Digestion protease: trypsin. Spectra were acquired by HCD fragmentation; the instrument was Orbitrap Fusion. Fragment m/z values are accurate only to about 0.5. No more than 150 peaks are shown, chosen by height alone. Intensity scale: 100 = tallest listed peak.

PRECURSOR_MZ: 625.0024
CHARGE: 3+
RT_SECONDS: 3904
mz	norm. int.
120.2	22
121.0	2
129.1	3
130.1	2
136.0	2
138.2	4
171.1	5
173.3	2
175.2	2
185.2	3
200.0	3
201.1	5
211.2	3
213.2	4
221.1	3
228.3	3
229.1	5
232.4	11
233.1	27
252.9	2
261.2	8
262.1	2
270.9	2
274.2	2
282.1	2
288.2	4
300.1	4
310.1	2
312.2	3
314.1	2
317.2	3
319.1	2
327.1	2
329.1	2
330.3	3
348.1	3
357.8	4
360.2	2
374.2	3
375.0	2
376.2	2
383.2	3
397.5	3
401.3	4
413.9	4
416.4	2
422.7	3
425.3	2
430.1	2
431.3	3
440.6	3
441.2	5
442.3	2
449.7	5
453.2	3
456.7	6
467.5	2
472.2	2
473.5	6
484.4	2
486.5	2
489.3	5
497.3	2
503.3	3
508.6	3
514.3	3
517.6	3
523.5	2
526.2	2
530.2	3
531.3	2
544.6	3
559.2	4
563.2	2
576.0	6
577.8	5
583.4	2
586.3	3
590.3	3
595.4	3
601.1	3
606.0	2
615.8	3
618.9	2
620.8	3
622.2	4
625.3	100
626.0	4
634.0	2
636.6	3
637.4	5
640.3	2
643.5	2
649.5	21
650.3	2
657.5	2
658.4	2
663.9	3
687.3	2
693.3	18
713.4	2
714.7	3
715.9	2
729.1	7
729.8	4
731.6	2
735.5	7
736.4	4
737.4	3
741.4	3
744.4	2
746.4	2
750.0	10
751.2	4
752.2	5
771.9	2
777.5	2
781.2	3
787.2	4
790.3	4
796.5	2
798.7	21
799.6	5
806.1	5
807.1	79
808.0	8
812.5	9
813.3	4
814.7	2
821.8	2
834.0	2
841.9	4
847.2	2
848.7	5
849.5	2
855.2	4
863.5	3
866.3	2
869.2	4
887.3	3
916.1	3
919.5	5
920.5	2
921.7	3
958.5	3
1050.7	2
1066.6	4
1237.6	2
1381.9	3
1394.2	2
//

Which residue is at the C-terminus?
R = arginine.

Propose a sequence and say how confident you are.
FLNNSPIAIATLDRDGR, probability 99%

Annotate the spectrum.
120.2 imm(F), 175.2 y1+, 232.4 y2+, 233.1 a2+, 261.2 b2+, 489.3 b4+, 503.3 y4+, 649.5 y12++, 693.3 y13++, 750.0 y14++, 807.1 y15++, 812.5 b15-H2O++

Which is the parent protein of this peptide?
histidine kinase (KEC54_14680, A0AAX3W8X6), residues 345 to 361; the same sequence is also encoded elsewhere (other genes: 1).